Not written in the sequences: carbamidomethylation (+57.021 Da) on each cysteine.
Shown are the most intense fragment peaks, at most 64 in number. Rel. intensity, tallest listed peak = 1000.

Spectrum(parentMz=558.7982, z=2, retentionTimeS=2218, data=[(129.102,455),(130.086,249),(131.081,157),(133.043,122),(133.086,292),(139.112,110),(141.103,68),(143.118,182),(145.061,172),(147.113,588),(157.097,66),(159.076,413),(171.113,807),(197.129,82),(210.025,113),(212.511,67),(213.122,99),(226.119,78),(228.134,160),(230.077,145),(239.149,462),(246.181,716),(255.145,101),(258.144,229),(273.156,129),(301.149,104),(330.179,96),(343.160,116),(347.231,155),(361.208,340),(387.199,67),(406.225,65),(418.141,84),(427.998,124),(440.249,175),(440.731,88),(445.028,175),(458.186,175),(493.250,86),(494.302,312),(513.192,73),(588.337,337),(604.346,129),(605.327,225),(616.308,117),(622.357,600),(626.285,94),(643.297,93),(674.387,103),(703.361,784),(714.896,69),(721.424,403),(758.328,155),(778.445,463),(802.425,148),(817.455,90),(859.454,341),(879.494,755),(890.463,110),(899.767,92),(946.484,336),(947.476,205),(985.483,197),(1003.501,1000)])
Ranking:
  IGSGVDNIDVK, probability 99%
Matched intensity: 52%
Peak labels:
y1-H2O	129.102
y1-NH3	130.086
a2	143.118
GS internal	145.061
y1	147.113
GV internal	157.097
b2	171.113
NI internal	228.134
DN internal	230.077
y2	246.181
b3	258.144
GSGV internal	301.149
DNI internal	343.160
y3	361.208
DNID internal	458.186
y10-H2O²⁺	493.250
y5	588.337
b7-NH3	626.285
b7	643.297
y6	703.361
y7	802.425
y8	859.454
y9	946.484
y10-H2O	985.483
y10	1003.501

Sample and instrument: Protease: trypsin. The fragmentation method was HCD, and the measurements were made on Q Exactive.